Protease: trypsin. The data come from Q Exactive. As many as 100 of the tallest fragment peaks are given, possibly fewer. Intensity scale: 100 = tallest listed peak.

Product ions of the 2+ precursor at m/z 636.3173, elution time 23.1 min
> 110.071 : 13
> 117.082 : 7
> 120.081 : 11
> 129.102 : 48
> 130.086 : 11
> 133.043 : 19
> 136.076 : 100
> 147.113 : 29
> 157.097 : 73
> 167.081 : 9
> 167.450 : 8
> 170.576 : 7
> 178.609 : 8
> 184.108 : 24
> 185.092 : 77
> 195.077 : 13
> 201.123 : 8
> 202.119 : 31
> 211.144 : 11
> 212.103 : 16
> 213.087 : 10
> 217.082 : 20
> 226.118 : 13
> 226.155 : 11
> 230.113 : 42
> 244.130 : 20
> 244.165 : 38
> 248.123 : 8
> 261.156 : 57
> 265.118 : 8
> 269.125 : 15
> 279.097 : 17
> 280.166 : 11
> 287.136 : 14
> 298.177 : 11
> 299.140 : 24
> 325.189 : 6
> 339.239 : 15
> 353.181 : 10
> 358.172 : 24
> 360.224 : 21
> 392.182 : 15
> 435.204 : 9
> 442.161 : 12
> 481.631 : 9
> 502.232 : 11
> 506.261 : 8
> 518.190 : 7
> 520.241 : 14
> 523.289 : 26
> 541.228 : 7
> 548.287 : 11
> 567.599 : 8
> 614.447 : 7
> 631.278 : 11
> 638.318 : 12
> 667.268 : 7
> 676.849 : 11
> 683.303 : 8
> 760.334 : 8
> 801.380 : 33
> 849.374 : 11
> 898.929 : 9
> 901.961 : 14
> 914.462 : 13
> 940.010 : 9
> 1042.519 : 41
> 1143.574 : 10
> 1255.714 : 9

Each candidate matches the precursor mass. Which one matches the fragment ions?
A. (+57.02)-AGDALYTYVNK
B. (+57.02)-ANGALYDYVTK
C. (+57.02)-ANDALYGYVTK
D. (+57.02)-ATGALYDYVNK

D, peptide (+57.02)-ATGALYDYVNK. Matched b and y ions per candidate: 5 for A, 2 for B, 2 for C and 12 for D.

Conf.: strong, 85%
Ion assignments: 129.102 y1-H2O | 130.086 y1-NH3 | 136.076 Imm-Y | 147.113 y1 | 202.119 a2 | 212.103 b2-H2O | 230.113 b2 | 244.130 y2-NH3 | 261.156 y2 | 269.125 b3-H2O | 279.097 internal YD | 287.136 b3 | 358.172 b4 | 360.224 y3 | 392.182 internal LYD | 442.161 internal YDY | 506.261 y4-NH3 | 523.289 y4 | 541.228 internal YDYV | 638.318 y5 | 801.380 y6 | 914.462 y7 | 1042.519 y9 | 1143.574 y10